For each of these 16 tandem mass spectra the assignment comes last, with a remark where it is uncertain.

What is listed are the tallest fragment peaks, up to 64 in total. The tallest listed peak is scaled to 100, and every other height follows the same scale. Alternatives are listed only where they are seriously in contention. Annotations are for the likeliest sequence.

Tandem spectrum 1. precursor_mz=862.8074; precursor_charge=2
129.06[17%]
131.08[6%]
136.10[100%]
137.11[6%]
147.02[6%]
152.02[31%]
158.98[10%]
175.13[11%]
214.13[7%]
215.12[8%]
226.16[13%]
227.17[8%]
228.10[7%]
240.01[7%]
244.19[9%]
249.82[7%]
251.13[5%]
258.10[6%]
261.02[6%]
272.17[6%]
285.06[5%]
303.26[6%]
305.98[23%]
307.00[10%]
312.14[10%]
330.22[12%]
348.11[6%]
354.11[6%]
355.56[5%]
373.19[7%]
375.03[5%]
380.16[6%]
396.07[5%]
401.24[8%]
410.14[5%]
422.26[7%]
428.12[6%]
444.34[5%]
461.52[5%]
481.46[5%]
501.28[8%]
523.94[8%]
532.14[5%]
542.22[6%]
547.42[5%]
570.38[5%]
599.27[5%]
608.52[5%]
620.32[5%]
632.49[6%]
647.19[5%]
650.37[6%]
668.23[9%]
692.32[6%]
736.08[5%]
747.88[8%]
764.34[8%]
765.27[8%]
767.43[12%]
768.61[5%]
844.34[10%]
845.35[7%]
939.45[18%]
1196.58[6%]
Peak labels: -
Best hit: none found

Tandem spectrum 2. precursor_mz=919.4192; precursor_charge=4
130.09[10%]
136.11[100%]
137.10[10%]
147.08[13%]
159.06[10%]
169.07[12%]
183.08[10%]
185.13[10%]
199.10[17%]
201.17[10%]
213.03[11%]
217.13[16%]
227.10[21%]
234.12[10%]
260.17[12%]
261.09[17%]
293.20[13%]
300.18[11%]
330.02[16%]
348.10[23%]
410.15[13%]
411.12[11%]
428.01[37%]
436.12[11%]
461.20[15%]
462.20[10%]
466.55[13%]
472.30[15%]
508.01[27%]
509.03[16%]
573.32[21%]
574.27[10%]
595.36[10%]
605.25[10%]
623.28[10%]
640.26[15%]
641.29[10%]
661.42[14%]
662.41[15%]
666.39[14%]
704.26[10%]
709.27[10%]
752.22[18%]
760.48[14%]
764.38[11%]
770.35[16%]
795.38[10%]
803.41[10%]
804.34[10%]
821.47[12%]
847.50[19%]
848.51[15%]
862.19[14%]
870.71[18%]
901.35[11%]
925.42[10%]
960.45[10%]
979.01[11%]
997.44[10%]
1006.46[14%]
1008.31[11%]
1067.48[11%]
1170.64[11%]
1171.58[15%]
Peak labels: -
Best hit: no reliable match

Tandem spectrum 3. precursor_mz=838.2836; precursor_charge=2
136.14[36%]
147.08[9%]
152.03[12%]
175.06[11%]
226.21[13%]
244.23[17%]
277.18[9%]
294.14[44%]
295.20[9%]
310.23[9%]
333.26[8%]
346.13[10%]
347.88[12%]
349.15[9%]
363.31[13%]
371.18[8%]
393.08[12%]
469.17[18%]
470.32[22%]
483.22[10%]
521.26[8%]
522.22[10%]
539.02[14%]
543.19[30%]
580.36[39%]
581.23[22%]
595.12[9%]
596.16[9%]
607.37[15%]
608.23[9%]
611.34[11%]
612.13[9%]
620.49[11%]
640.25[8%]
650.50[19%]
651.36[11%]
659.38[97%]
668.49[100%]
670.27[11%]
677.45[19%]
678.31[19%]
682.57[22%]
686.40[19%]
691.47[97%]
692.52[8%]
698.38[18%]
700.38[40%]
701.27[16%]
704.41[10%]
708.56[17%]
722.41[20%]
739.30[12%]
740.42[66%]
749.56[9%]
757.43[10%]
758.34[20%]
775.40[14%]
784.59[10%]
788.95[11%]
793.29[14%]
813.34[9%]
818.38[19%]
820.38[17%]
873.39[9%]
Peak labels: -
Best hit: unknown

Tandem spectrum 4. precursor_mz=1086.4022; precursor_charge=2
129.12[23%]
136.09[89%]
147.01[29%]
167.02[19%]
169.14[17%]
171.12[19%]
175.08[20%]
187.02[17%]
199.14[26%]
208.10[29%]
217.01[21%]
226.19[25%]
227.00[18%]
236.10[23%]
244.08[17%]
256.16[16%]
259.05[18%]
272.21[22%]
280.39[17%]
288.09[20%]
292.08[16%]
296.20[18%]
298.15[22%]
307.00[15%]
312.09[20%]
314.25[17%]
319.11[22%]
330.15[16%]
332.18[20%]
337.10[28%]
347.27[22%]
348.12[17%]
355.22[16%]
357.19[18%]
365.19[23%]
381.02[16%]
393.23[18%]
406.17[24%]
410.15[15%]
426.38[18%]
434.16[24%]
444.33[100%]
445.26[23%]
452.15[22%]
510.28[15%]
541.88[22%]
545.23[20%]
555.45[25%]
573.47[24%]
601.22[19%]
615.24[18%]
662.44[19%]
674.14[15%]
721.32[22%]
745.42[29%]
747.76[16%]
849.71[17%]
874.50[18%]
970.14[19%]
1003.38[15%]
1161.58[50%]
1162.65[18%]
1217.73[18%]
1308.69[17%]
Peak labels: y1 at 147.01; y3 at 347.27; y4 at 444.33; y5 at 573.47; y7 at 745.42; y8 at 874.50; y9 at 1003.38; y11 at 1161.58; y12 at 1308.69; b2 at 217.01; y1-18 at 129.12; b2-18 at 199.14; y4 iso1 at 445.26; y11 iso1 at 1162.65
Best hit: ESS[Phospho]S[Phospho]PESFGTEEGDEPSLK 0.45; else ES[Phospho]SS[Phospho]PESFGTEEGDEPSLK 0.20; else ESSS[Phospho]PES[Phospho]FGTEEGDEPSLK 0.20; else ESS[Phospho]SPES[Phospho]FGTEEGDEPSLK 0.05
The peaks do not settle the modification site.

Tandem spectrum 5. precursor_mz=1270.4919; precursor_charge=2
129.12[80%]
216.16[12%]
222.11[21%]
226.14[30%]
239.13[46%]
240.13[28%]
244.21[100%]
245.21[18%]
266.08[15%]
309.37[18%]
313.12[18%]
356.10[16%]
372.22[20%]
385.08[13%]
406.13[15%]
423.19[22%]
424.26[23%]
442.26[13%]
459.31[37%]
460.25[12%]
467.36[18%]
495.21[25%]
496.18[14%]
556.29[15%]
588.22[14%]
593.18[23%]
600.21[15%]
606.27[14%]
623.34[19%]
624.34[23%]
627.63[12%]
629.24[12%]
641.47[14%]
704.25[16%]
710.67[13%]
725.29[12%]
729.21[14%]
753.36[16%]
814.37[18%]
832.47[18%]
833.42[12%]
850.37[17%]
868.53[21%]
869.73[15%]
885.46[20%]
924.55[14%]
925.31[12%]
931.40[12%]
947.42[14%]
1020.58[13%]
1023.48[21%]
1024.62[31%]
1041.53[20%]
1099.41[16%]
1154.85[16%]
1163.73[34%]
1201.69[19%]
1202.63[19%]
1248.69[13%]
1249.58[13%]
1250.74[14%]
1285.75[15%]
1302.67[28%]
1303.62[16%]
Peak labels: -
Best hit: no confident match

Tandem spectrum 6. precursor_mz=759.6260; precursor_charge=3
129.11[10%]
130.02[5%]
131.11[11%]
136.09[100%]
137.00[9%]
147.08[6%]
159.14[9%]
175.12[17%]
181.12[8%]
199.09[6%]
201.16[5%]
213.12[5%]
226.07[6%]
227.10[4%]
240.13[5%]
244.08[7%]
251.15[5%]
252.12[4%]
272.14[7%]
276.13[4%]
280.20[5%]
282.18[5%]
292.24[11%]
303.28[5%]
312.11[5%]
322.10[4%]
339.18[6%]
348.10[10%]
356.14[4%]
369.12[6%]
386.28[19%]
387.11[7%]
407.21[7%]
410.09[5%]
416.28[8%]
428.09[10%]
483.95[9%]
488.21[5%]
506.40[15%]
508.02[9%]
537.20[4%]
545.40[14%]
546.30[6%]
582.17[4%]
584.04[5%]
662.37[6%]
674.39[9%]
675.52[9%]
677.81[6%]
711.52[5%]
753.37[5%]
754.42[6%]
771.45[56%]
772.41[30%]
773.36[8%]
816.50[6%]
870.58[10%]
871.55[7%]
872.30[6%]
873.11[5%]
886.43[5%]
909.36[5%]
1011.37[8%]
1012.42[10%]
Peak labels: y1 at 175.12; y2 at 303.28; y3 at 416.28; y4 at 545.40; y5 at 674.39; y6 at 771.45; y6(2+) at 386.28; y7 at 870.58; y11(2+) at 677.81; b2 at 159.14; b3 at 322.10; y6-17 at 754.42; y16-98(2+) at 1011.37; a2 at 131.11; imm Y at 136.09; y4 iso1 at 546.30; y6 iso1 at 772.41
Best hit: SAYQDY[Phospho]DS[Phospho]DSDVPEELKR 0.40; else SAYQDY[Phospho]DSDS[Phospho]DVPEELKR 0.20; else SAYQDYDS[Phospho]DS[Phospho]DVPEELKR 0.15; else SAY[Phospho]QDYDS[Phospho]DSDVPEELKR 0.10; else something else 0.15
The peaks do not settle the modification site.

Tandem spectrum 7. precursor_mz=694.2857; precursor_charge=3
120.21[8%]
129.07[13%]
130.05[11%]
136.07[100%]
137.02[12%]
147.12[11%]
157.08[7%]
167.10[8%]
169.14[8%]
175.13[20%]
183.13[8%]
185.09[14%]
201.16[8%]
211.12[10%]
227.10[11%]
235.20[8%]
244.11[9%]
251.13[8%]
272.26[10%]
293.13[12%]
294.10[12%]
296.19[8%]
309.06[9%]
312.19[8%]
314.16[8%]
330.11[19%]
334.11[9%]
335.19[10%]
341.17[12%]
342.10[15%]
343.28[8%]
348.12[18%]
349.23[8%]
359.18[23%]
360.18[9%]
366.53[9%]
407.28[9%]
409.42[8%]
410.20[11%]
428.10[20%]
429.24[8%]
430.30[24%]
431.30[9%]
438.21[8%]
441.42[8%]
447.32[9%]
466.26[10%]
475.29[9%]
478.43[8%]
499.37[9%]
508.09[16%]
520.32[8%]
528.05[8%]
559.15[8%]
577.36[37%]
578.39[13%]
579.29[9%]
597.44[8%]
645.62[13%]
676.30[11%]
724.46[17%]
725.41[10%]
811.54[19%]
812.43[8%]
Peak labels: y1 at 175.13; y3 at 359.18; y4 at 430.30; y5 at 577.36; y6 at 724.46; y7 at 811.54; y9(2+) at 528.05; y1-18 at 157.08; b2-98 at 185.09; a5 at 520.32; imm F at 120.21; y4 iso1 at 431.30; y5 iso1 at 578.39; y6 iso1 at 725.41; y7 iso1 at 812.43
Best hit: TT[Phospho]PAPS[Phospho]PGSANESFFAPSR 0.65; else T[Phospho]TPAPS[Phospho]PGSANESFFAPSR 0.10; else TT[Phospho]PAPSPGS[Phospho]ANESFFAPSR 0.10; else TTPAPS[Phospho]PGS[Phospho]ANESFFAPSR 0.05
The peaks do not settle the modification site.

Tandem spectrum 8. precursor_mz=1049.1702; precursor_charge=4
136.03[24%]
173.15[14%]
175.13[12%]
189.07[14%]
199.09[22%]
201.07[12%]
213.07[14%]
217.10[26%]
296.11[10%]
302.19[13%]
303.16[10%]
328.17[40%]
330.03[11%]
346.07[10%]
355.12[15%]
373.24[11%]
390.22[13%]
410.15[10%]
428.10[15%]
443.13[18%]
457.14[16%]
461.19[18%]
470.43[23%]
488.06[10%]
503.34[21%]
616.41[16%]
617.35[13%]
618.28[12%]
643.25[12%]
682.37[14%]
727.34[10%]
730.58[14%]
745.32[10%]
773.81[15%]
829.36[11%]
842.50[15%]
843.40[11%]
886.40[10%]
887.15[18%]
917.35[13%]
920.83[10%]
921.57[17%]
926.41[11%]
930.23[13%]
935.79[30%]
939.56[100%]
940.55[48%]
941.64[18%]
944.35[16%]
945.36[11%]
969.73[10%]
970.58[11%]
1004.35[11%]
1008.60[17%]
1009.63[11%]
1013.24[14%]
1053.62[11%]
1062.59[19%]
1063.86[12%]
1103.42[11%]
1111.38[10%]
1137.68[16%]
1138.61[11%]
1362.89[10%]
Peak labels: y1 at 175.13; y3 at 303.16; y4 at 390.22; y5 at 503.34; y6 at 616.41; y7 at 745.32; y8 at 842.50; y9 at 939.56; y9(2+) at 470.43; b2 at 217.10; b3 at 346.07; b4 at 461.19; b8 at 917.35; b10 at 1103.42; y9-18 at 921.57; y10-98 at 1008.60; y11-98 at 1137.68; y20-98(2+) at 1062.59; b2-18 at 199.09; b3-18 at 328.17; b4-18 at 443.13; a2 at 189.07; y4-17 or y7(2+) at 373.24; y9 iso1 at 940.55; y10-98 iso1 at 1009.63; y11-98 iso1 at 1138.61
Best hit: DTEDPDDEGEGEDGLSITPSS[Phospho]PEGGS[Phospho]PKES[Phospho]PPEILSGAR 0.30; else DTEDPDDEGEGEDGLSITPS[Phospho]S[Phospho]PEGGSPKES[Phospho]PPEILSGAR 0.20; else DTEDPDDEGEGEDGLSIT[Phospho]PSS[Phospho]PEGGSPKES[Phospho]PPEILSGAR 0.15; else DTEDPDDEGEGEDGLSITPS[Phospho]SPEGGS[Phospho]PKES[Phospho]PPEILSGAR 0.10; else something else 0.25
The peaks do not settle the modification site.

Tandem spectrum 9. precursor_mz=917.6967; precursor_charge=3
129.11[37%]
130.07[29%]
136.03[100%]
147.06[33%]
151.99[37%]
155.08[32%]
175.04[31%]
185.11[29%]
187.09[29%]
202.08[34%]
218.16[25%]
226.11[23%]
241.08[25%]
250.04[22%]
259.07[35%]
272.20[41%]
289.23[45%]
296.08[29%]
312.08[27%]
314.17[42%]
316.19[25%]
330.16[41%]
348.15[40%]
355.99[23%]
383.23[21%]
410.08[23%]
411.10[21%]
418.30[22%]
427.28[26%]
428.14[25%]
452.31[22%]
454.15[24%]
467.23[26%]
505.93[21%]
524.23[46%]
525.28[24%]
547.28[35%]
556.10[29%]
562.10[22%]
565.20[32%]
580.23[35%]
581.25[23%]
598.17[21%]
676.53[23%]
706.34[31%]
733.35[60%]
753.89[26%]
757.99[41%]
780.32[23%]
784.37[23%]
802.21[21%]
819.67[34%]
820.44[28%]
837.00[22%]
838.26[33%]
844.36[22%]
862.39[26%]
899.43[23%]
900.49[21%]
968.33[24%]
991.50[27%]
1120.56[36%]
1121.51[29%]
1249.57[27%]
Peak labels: y1 at 147.06; y2 at 218.16; y3 at 289.23; y4 at 418.30; y5 at 547.28; y7 at 733.35; y8 at 862.39; y9 at 991.50; y10 at 1120.56; y11 at 1249.57; y14(2+) at 757.99; b2 at 202.08; b3 at 383.23; y1-18 at 129.11; y3-17 at 272.20; y8-18 at 844.36; b2-17 at 185.11; b6-98 at 598.17; y10 iso1 at 1121.51
Best hit: NST[Phospho]PSEPDSGQGPPAEEEEGEEEAAK 0.55; else NSTPS[Phospho]EPDSGQGPPAEEEEGEEEAAK 0.30; else NSTPSEPDS[Phospho]GQGPPAEEEEGEEEAAK 0.15
The peaks do not settle the modification site.

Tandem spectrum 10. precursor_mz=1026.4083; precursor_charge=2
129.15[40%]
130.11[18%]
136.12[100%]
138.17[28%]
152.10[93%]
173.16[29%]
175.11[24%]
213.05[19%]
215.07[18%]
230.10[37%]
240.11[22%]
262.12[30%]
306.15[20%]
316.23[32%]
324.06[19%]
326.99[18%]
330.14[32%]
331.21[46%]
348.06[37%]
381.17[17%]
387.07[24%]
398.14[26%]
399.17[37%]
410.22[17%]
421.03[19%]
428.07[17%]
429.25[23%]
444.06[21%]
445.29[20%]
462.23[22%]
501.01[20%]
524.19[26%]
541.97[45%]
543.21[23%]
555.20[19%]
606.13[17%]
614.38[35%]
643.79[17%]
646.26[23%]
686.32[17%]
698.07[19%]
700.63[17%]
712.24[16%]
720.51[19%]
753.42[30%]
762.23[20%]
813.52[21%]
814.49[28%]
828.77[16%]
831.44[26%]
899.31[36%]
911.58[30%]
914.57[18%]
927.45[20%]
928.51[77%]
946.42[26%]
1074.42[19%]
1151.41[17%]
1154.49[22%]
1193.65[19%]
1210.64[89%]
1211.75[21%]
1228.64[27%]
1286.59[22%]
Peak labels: y1 at 175.11; y2 at 262.12; y3 at 429.25; b3 at 316.23; y3-98 at 331.21; y6-98 at 646.26; y8-98 at 831.44; y9-98 at 946.42; y11-98 at 1074.42; y11-18 at 1154.49; y13-98 at 1228.64; b4-18 at 399.17; b13-98 at 1210.64; a2 at 173.16; b13-98 iso1 at 1211.75
Best hit: SIDTQT[Phospho]PGGADKGSNNS[Phospho]SR 0.25; else SIDTQT[Phospho]PGGADKGSNNSS[Phospho]R 0.20; else S[Phospho]IDTQTPGGADKGSNNS[Phospho]SR 0.15; else SIDT[Phospho]QTPGGADKGSNNS[Phospho]SR 0.15; else something else 0.25
The peaks do not settle the modification site.

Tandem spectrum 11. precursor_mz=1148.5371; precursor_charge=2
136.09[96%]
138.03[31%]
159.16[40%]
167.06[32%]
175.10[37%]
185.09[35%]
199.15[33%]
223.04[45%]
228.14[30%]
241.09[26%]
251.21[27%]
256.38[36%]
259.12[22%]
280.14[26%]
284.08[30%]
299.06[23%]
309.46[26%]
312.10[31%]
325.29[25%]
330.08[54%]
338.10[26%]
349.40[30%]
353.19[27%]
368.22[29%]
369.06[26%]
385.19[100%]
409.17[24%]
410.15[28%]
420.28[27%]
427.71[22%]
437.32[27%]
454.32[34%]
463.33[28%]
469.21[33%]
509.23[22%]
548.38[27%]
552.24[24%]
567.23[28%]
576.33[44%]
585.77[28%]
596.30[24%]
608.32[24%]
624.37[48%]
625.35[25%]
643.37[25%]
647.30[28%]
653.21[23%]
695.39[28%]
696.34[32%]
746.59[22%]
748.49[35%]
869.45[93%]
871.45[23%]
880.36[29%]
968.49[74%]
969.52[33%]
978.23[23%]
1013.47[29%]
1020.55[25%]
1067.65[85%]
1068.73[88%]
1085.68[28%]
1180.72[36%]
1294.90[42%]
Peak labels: -
Best hit: not identified

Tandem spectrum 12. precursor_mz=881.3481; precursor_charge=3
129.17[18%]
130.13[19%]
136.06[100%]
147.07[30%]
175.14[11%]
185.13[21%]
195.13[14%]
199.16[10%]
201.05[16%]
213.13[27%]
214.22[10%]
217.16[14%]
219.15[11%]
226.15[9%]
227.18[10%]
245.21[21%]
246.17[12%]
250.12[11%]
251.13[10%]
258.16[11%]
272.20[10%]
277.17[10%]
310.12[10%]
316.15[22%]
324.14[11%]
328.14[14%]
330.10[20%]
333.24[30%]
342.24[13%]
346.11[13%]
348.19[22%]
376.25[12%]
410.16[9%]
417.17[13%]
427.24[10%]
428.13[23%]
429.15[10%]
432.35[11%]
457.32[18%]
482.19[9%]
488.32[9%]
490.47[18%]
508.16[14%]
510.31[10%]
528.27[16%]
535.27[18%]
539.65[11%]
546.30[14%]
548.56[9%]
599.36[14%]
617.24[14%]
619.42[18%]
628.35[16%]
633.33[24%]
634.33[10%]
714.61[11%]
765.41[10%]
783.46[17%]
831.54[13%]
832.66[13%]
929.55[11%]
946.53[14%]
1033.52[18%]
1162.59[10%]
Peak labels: y1 at 147.07; y2 at 246.17; y3 at 333.24; y4 at 432.35; y5 at 546.30; y6 at 633.33; b3 at 346.11; b6 at 617.24; y3-17 at 316.15; y5-18 at 528.27; y10-98 at 1033.52; imm Y at 136.06; y6 iso1 at 634.33
Best hit: ETDEAAFEPDYNESDS[Phospho]ESNVSVK 0.95
Modifications: phosphorylation on S16
Elemental formula: C106H157N26O51P
Stretches of unproven order: E1-D3, E4-A6, F7-E17

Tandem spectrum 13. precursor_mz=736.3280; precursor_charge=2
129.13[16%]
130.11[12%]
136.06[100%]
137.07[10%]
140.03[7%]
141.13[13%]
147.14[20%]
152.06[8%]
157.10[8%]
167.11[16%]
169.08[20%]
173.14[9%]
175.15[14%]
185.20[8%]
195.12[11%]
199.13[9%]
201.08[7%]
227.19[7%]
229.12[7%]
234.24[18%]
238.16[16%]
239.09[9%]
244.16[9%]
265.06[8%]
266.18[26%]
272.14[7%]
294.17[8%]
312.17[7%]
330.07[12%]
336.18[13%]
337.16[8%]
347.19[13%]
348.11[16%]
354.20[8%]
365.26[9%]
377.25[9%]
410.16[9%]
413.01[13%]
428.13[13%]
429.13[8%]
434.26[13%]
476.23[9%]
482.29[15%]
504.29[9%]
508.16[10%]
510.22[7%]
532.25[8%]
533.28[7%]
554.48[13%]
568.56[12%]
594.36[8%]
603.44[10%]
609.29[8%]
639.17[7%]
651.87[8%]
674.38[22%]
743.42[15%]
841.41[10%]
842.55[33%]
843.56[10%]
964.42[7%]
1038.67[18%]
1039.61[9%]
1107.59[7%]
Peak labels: y1 at 147.14; y2 at 234.24; y3 at 347.19; y4 at 476.23; y6 at 674.38; y7 at 841.41; b2 at 169.08; b3 at 336.18; b5 at 532.25; y1-18 at 129.13; y7-98 at 743.42; y8-98 at 842.55; y10-98 at 1038.67; y12-98(2+) at 651.87; b2-17 at 152.06; b3-98 at 238.16; b5-98 at 434.26; b6-98 at 533.28; a2 at 141.13; a5 at 504.29; y8-98 iso1 at 843.56
Best hit: APS[Phospho]PVVS[Phospho]PTELSK 0.98
Modifications: phosphorylation on S3 and phosphorylation on S7
Elemental formula: C58H100N14O26P2
Stretches of unproven order: A1-P2, P4-V5, P8-T9

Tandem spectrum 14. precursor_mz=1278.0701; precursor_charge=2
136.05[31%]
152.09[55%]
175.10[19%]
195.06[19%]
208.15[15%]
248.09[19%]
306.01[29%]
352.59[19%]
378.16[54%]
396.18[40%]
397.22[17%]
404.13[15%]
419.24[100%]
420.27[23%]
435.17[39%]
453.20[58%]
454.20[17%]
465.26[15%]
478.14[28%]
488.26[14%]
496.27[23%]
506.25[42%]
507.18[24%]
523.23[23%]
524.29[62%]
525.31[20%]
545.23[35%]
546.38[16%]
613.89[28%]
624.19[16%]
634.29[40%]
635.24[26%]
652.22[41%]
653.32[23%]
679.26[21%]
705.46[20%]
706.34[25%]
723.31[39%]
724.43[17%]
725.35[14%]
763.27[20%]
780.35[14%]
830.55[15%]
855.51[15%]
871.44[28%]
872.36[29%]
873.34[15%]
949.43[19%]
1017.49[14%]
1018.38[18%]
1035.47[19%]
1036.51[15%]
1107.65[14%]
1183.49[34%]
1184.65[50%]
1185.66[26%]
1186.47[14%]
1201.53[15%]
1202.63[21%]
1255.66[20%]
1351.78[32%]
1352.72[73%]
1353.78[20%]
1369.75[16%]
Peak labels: y1 at 175.10; y3 at 419.24; y7 at 872.36; y11 at 1184.65; y13 at 1352.72; b3 at 396.18; b4 at 453.20; b5 at 524.29; b6 at 652.22; b7 at 723.31; b8 at 780.35; b11 at 1035.47; y4-98 at 488.26; y5-98 at 545.23; y8-98 at 871.44; y12-98 at 1183.49; y14-98 at 1351.78; b3-18 at 378.16; b4-18 at 435.17; b5-18 at 506.25; b6-18 at 634.29; b7-17 at 706.34; b8-17 at 763.27; b11-18 at 1017.49; b11-17 at 1018.38; a5 at 496.27; y3 iso1 at 420.27; b4 iso1 at 454.20; b5 iso1 at 525.31; y5-98 iso1 at 546.38; b6 iso1 at 653.32; b7 iso1 at 724.43; y7 iso1 at 873.34; b11 iso1 at 1036.51; y11 iso1 at 1185.66; y13 iso1 at 1353.78
Best hit: EEHGAQAGPASAPAPGSAPTQGS[Phospho]PFR 0.95
Modifications: phosphorylation on S23
Elemental formula: C105H160N33O40P
Stretches of unproven order: E1-H3, P9-S11, A12-P13, A14-P15, G16-P19, T20-S23, P24-F25

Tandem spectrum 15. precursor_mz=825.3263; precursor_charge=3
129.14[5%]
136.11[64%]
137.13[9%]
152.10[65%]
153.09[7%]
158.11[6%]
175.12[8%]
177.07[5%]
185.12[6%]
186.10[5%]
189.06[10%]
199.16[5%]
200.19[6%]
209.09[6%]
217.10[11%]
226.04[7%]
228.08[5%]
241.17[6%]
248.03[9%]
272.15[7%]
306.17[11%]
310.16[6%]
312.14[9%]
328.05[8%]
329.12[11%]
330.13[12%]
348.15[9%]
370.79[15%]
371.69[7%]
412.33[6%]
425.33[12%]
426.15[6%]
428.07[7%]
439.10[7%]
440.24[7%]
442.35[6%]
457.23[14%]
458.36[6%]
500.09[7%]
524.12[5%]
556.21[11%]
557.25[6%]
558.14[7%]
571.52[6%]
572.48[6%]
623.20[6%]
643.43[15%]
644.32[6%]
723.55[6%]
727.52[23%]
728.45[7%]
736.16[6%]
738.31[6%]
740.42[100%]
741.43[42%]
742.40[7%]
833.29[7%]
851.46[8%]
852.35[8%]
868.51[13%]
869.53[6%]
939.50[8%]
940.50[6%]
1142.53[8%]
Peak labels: y1 at 175.12; y2 at 272.15; y3 at 329.12; y4 at 457.23; y5 at 556.21; y6 at 643.43; y7 at 740.42; y7(2+) at 370.79; y8 at 868.51; y9 at 939.50; b2 at 217.10; b6 at 738.31; b7 at 852.35; y1-17 at 158.11; y3-17 at 312.14; y8-17 at 851.46; b2-18 at 199.16; b3-18 at 328.05; b5-17 at 558.14; a2 at 189.06; imm Y at 136.11; y6 iso1 at 644.32; y7 iso1 at 741.43; y8 iso1 at 869.53
Best hit: SEEDNYNES[Phospho]EEEAQPSVQGPR 0.98
Modifications: phosphorylation on S9
Elemental formula: C96H145N28O47P
Stretches of unproven order: S1-E2, E3-Y6, E8-E12

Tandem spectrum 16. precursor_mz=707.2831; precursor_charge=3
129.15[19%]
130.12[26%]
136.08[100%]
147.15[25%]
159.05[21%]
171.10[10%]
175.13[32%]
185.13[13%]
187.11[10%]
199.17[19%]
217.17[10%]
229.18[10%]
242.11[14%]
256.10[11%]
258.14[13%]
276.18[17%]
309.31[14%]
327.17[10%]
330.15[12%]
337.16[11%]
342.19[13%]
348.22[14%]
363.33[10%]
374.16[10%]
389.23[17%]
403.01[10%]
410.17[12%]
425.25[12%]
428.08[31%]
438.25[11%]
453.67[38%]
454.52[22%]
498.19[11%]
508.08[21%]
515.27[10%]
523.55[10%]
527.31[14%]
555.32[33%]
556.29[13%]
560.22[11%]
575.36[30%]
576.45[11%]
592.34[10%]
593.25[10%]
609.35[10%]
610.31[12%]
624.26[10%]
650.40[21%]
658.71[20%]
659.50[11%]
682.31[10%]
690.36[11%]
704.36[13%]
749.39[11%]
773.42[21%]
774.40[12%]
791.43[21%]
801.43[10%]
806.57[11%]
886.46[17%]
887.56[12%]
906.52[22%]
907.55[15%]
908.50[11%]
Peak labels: y1 at 147.15; y2 at 276.18; y3 at 389.23; y5 at 575.36; y6 at 704.36; y7 at 791.43; b4 at 374.16; b5 at 560.22; y1-18 at 129.15; y1-17 at 130.12; y2-18 at 258.14; y8-18 at 886.46; b2-18 at 185.13; b3-18 at 242.11; a2 at 175.13; b14(2+) or y7-18 at 773.42; imm W at 159.05; y5 iso1 at 576.45; y8-18 iso1 at 887.56
Best hit: DSGNWDTSGS[Phospho]ELSEGELEK 0.35; else DSGNWDTS[Phospho]GSELSEGELEK 0.35; else DSGNWDT[Phospho]SGSELSEGELEK 0.15; else DS[Phospho]GNWDTSGSELSEGELEK 0.05
The peaks do not settle the modification site.

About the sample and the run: The biological source of the sample is Mus musculus. For these measurements the instrument was Orbitrap Fusion Lumos. Expect fragment mass errors of up to 0.5 m/z.